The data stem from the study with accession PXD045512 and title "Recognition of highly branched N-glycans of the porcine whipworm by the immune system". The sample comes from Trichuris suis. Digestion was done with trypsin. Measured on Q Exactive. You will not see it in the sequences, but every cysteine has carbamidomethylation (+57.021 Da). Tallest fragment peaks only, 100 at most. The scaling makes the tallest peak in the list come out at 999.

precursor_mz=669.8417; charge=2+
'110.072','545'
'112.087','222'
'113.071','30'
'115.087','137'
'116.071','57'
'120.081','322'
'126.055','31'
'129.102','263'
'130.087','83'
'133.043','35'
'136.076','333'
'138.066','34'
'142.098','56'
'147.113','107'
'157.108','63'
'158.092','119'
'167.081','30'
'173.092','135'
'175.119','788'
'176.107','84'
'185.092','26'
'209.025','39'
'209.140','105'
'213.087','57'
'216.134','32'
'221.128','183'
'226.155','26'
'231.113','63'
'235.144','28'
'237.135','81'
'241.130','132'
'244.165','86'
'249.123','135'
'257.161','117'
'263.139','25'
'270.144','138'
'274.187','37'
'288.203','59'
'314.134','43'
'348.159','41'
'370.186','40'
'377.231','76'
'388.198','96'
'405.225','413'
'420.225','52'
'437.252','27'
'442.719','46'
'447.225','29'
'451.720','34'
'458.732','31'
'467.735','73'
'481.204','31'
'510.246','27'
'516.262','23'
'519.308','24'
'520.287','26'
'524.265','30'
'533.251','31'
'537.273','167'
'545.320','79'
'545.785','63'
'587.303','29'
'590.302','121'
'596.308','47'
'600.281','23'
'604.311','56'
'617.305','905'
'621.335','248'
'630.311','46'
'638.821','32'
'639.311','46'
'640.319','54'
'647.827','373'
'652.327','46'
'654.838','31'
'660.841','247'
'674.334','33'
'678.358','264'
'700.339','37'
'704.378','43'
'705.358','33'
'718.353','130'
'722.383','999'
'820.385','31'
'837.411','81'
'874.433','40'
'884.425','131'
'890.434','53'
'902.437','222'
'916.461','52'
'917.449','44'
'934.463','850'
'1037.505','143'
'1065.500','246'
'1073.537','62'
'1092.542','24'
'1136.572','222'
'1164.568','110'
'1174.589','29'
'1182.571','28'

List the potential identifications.
FTRPDTPSYVR [very high, 99%]

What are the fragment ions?
y1: 175.119
y2: 274.187
y3: 437.252
y5: 621.335
y6: 722.383
y7: 837.411
y8: 934.463
y8^2: 467.735
y9^2: 545.785
y10^2: 596.308
b2: 249.123
b3: 405.225
b5: 617.305
b6: 718.353
b8: 902.437
b8^2: 451.720
b9: 1065.500
b9^2: 533.251
b10: 1164.568
y1-H2O: 157.108
y1-NH3: 158.092
y2-NH3: 257.161
y3-NH3: 420.225
y5-NH3: 604.311
y6-H2O: 704.378
y6-NH3: 705.358
y7-NH3: 820.385
y8-H2O: 916.461
y8-H2O^2: 458.732
y9-NH3: 1073.537
y9-NH3^2: 537.273
y10-NH3: 1174.589
y10-H2O^2: 587.303
b2-H2O: 231.113
b3-NH3: 388.198
b5-NH3: 600.281
b6-H2O: 700.339
b8-H2O: 884.425
b8-H2O^2: 442.719
a2: 221.128
a3: 377.231
a9: 1037.505
a10: 1136.572
parent-H2O^2: 660.841
internal PS-H2O: 167.081
internal PS: 185.092
internal PD: 213.087
internal YV-CO: 235.144
internal YV: 263.139
internal PDT: 314.134
internal PSYV: 447.225
immonium R-NH3: 112.087
immonium F: 120.081
immonium Y: 136.076

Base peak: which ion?
The peak at m/z 722.383 is y6: the last 6 residues (TPSYVR), charge 1+.

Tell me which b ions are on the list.
b2, b3, b5, b6, b8, b9 and b10.